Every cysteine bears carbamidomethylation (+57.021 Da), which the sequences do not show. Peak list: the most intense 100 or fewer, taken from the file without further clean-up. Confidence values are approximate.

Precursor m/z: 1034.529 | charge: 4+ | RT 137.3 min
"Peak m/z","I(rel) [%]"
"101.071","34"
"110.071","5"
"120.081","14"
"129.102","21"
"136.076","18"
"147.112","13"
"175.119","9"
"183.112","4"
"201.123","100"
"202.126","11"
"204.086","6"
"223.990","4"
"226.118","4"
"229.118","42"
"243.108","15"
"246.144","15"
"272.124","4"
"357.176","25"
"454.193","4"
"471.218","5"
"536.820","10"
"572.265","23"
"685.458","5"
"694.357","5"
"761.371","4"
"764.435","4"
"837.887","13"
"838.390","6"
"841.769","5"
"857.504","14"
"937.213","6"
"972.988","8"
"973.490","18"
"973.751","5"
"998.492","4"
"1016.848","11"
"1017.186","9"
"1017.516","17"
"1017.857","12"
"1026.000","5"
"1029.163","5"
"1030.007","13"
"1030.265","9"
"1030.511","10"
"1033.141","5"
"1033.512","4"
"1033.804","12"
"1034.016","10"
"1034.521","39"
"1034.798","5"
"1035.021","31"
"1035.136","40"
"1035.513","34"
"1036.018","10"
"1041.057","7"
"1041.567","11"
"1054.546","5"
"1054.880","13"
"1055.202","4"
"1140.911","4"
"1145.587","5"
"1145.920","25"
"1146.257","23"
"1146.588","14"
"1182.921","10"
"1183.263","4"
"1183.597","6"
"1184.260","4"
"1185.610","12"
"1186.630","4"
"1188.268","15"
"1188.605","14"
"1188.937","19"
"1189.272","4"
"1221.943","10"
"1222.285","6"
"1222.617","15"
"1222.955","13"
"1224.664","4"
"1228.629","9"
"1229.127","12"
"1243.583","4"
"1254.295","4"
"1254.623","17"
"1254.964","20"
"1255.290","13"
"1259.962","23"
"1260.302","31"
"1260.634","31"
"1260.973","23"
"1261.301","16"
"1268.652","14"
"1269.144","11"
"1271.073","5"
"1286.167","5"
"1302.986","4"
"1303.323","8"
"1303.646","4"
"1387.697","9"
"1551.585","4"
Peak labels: 147.112 -> y(1) +K; 685.458 -> y(7); 857.504 -> y(9) +GD; 536.820 -> y(11)²⁺ +SK; 1228.629 -> y(24)²⁺; 1016.848 -> y(29)³⁺; 1054.546 -> y(30)³⁺ +L; 1145.587 -> y(32)³⁺ +CL; 1188.268 -> y(33)³⁺ +Q; 1221.943 -> y(34)³⁺ +T; 1259.962 -> y(35)³⁺ +N; 229.118 -> b(2) +DI; 357.176 -> b(3) +Q; 471.218 -> b(4) +N; 572.265 -> b(5) +T; 129.102 -> y(1)-H2O; 454.193 -> b(4)-NH3; 201.123 -> a(2); 1030.007 -> p-NH3⁴⁺; 243.108 -> int QN; 272.124 -> int GDV; 101.071 -> immonium Q; 110.071 -> immonium H; 120.081 -> immonium F; 202.126 -> a(2) iso1; 1017.186 -> y(29)³⁺ iso1; 1017.516 -> y(29)³⁺ iso2; 1017.857 -> y(29)³⁺ iso3; 1030.265 -> p-NH3⁴⁺ iso1; 1030.511 -> p-NH3⁴⁺ iso2; 1054.880 -> y(30)³⁺ iso1; 1145.920 -> y(32)³⁺ iso1; 1146.257 -> y(32)³⁺ iso2; 1146.588 -> y(32)³⁺ iso3; 1188.605 -> y(33)³⁺ iso1; 1188.937 -> y(33)³⁺ iso2; 1189.272 -> y(33)³⁺ iso3; 1222.285 -> y(34)³⁺ iso1; 1222.617 -> y(34)³⁺ iso2; 1222.955 -> y(34)³⁺ iso3; 1229.127 -> y(24)²⁺ iso1; 1260.302 -> y(35)³⁺ iso1; 1260.634 -> y(35)³⁺ iso2; 1260.973 -> y(35)³⁺ iso3
Proposed peptide: DIQNTQCLLNVEHLSAGCPHVTLQFADSKGDVGLGLVK via the M+1 peak
Confidence: 0.85
Chemical formula: C178H289N51O58S2 | Monoisotopic mass: 4133.0674 Da | Share of listed intensity explained: 58% | Bonds covered: 12 of 37 | Precursor neutral mass: 4134.087 Da (M+1 peak)

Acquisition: The sample comes from Homo sapiens. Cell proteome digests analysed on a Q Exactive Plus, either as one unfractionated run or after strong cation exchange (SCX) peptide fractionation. Proteins were digested with trypsin. Fragmented using HCD.